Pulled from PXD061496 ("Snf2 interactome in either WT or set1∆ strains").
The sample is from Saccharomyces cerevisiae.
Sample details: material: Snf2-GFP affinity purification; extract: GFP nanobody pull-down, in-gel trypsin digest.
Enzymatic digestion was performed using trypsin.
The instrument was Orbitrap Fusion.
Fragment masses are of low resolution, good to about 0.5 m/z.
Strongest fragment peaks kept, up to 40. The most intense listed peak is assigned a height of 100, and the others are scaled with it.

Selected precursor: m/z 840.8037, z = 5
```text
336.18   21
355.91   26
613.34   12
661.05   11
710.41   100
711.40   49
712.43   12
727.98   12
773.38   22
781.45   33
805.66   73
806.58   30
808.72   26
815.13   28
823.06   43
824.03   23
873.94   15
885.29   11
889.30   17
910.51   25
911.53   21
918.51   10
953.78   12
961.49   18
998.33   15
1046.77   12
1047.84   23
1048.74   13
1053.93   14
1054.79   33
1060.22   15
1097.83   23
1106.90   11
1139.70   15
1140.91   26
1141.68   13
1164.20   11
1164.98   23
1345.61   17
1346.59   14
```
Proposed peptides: {"N(deam)PFNKPNIETGENHN(deam)GQSISNENDVKPISIEAPQFYR": "10%", "NPFNKPNIETGEN(deam)HN(deam)GQSISNENDVKPISIEAPQFYR": "10%", "NPFNKPNIETGENHN(deam)GQ(deam)SISNENDVKPISIEAPQFYR": "10%", "NPFN(deam)KPNIETGENHN(deam)GQSISNENDVKPISIEAPQFYR": "5%"}
The peaks do not settle the modification site.
Marked peaks (first sequence):
613.34,y4
710.41,y5
355.91,y5^2
781.45,y6
910.51,y7
889.30,y15^2
1047.84,b19^2
727.98,b20^3
885.29,b24^3
1060.22,b29^3
1097.83,b30^3
1140.91,b31^3
661.05,y11^2 or b18^3
953.78,y25^3 or y16^2
711.40,y5 isotope